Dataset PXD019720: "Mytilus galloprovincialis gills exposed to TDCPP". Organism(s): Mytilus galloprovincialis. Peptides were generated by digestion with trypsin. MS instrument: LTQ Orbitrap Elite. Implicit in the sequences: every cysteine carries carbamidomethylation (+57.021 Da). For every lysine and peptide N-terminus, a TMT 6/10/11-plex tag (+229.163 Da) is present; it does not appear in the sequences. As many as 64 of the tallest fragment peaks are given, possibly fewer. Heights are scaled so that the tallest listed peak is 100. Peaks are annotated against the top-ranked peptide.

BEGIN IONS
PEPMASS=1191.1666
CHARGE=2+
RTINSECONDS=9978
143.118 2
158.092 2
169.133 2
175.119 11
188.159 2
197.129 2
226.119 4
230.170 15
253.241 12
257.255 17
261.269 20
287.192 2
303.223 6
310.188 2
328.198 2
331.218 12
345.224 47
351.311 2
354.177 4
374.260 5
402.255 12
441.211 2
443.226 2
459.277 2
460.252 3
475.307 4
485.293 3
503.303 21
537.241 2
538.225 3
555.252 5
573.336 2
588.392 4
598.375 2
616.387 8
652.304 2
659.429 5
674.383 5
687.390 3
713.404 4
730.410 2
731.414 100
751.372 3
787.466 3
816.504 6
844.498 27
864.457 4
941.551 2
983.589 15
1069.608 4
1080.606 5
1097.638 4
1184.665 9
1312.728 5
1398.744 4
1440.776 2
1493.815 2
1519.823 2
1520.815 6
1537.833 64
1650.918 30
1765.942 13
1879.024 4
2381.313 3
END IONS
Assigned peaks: y1-NH3 158.092, int. PV-CO 169.133, y1 175.119, int. PV 197.129, int. PQ 226.119, tag ion 230.170, a1 303.223, y3-NH3 328.198, b1 331.218, y3 345.224, int. PQQ 354.177, a2 374.260, b2 402.255, int. PQQS 441.211, y4-NH3 443.226, y4 460.252, a3 475.307, b3-H2O 485.293, b3 503.303, int. PQQSN 555.252, y5 573.336, a4 588.392, b4-H2O 598.375, b4 616.387, int. PQQSNP 652.304, y6 674.383, b5-H2O 713.404, b5 731.414, y7 787.466, a6 816.504, b6 844.498, b7 941.551, y9 983.589, b8 1069.608, y10-NH3 1080.606, y10 1097.638, y11 1184.665, y12 1312.728, b11 1398.744, y13 1440.776, y14-H2O 1519.823, y14-NH3 1520.815, y14 1537.833, y15 1650.918, y16 1765.942, y17 1879.024, prec 2381.313
Top hit: TATIDIPQQSNPVITIDGIR (prob. 99%)
PTMs: only the fixed ones | Error: +0.9 ppm | Explained intensity: 86% | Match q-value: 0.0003 | Source protein: Uncharacterized protein (MGAL_10B013252, A0A8B6GPB5) | Position in protein: 997-1016 | Protein's organism: Mytilus galloprovincialis